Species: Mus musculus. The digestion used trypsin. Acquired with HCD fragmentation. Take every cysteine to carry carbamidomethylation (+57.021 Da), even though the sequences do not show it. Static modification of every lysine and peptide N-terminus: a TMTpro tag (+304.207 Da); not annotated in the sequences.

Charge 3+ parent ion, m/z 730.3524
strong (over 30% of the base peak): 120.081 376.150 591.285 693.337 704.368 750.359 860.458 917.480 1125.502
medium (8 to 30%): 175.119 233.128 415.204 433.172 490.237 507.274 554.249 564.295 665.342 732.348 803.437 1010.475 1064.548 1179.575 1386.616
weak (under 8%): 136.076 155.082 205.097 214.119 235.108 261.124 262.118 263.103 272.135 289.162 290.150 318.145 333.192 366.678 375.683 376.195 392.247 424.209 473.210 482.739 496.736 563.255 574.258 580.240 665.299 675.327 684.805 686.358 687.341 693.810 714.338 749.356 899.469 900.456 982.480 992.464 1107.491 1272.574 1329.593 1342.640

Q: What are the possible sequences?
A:
#1 SDGEGPYDFGGVLTNSNR, probability 99%

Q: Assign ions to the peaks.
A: 175.119 -> y1, 289.162 -> y2, 376.195 -> y3, 490.237 -> y4, 591.285 -> y5, 704.368 -> y6, 803.437 -> y7, 860.458 -> y8, 917.480 -> y9, 1064.548 -> y10, 1179.575 -> y11, 1342.640 -> y12, 392.247 -> b1, 507.274 -> b2, 564.295 -> b3, 693.337 -> b4, 750.359 -> b5, 1010.475 -> b7, 1125.502 -> b8, 1272.574 -> b9, 1329.593 -> b10, 1386.616 -> b11, 272.135 -> y2-NH3, 473.210 -> y4-NH3, 574.258 -> y5-NH3, 686.358 -> y6-H2O, 687.341 -> y6-NH3, 899.469 -> y9-H2O, 900.456 -> y9-NH3, 675.327 -> b4-H2O, 732.348 -> b5-H2O, 992.464 -> b7-H2O, 1107.491 -> b8-H2O, 665.342 -> a4, 982.480 -> a7, 155.082 -> int. GP, 205.097 -> int. FG, 214.119 -> int. GGV, 233.128 -> int. PY-CO, 235.108 -> int. DF-CO, 261.124 -> int. PY, 262.118 -> int. FGG, 263.103 -> int. DF, 318.145 -> int. GPY, 376.150 -> int. PYD, 433.172 -> int. GPYD, 580.240 -> int. PYDFG, 120.081 -> Imm-F, 136.076 -> Imm-Y

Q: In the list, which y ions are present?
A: y1, y2, y3, y4, y5, y6, y7, y8, y9, y10, y11 and y12.

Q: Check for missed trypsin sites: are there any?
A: No.

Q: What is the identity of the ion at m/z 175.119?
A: m/z 175.119 is labelled y1, which refers to the last residue (R), charge 1+.

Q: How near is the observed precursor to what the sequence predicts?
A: With a calculated m/z of 730.3525, the error comes to -0.2 ppm.